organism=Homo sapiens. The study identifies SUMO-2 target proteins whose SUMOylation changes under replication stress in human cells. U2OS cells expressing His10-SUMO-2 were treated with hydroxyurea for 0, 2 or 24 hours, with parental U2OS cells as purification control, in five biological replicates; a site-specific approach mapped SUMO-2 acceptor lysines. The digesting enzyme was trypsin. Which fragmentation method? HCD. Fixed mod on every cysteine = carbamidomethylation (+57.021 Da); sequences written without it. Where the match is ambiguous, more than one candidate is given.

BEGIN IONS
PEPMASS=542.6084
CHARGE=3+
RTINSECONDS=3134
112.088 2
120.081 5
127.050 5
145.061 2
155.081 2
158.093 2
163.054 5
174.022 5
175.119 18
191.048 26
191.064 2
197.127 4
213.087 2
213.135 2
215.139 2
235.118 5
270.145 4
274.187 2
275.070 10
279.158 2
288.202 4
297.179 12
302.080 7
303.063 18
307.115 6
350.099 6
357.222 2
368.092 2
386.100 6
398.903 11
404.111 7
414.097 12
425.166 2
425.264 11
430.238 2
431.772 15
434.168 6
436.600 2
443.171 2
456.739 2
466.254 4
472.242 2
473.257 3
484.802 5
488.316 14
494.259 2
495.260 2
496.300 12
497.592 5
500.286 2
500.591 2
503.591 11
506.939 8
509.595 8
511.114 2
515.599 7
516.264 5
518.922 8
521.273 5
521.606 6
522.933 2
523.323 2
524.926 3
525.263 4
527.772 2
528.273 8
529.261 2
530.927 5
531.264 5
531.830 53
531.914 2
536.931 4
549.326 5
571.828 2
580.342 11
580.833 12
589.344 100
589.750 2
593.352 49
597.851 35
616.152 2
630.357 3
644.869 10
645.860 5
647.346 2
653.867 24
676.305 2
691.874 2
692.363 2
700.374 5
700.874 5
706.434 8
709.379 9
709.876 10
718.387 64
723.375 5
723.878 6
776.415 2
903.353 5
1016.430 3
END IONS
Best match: (carb)-M(ox)EEDSIRLPAHLR
Match probability: 99%
Mods: carbamylation on the N-terminus and oxidation on M1; Calculated mass: 1624.7991 Da; Error: +2.6 ppm; Matched intensity: 59%; Precursor neutral mass: 1624.803 Da; Order not shown by the fragments: none
Fragment matches: 112.09: R-NH3 immonium, 158.09: y1-NH3, 163.05: a1, 175.12: y1, 191.05: b1, 213.14: y3++, 288.20: y2, 297.18: y5++, 302.08: b2-H2O, 357.22: int SIR, 425.26: y3, 431.77: y7++, 488.32: y8++, 496.30: y4, 521.27: prec-CH4SO+++, 521.61: prec-CH4SO+++ 13C, 531.83: y9++, 536.93: prec-NH3+++, 580.34: y10-H2O++, 580.83: y10-NH3++, 589.34: y10++, 593.35: y5, 653.87: y11++, 706.43: y6, 709.38: y12-H2O++, 709.88: y12-NH3++, 718.39: y12++, 903.35: b7-NH3, 1016.43: b8-NH3